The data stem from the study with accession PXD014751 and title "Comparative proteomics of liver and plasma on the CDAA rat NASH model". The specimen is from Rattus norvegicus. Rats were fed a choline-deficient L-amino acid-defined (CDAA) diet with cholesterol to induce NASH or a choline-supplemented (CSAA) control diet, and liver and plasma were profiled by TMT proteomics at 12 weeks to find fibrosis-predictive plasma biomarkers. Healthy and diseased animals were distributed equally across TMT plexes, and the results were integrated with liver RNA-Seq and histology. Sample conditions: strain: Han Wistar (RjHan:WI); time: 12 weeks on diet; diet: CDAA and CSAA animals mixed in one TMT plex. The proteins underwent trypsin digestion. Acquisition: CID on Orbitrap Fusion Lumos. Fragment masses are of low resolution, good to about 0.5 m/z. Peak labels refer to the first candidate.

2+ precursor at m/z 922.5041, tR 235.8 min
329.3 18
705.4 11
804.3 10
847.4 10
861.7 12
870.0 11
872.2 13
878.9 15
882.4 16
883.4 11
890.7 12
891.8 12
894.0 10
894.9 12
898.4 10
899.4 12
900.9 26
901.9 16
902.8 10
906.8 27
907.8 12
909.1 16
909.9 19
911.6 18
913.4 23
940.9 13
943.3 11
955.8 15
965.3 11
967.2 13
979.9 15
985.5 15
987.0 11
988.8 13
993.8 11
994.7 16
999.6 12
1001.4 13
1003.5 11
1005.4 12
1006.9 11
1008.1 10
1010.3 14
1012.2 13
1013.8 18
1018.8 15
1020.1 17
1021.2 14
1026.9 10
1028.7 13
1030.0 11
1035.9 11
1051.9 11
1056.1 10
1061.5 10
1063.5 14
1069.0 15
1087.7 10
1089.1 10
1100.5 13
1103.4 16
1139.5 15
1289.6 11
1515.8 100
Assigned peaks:
| m/z | ion |
|---|---|
| 705.4 | y6 |
| 804.3 | y7 |
| 1103.4 | y9 |
| 1289.6 | y10 |
| 1515.8 | y12 |
| 329.3 | b1 |
| 1139.5 | b7 |
| 899.4 | a5 or y8-18 |
| 913.4 | precursor-18^2 |
Peptide: [TMT6plex]-VPEWWLVTVGC[Carbamidomethyl]IR (very likely)
Error: -4.4 ppm; Share of listed intensity explained: 23%; Precursor neutral mass: 1842.994 Da; Order not shown by the fragments: P2-E3, W5-L6, T8-R13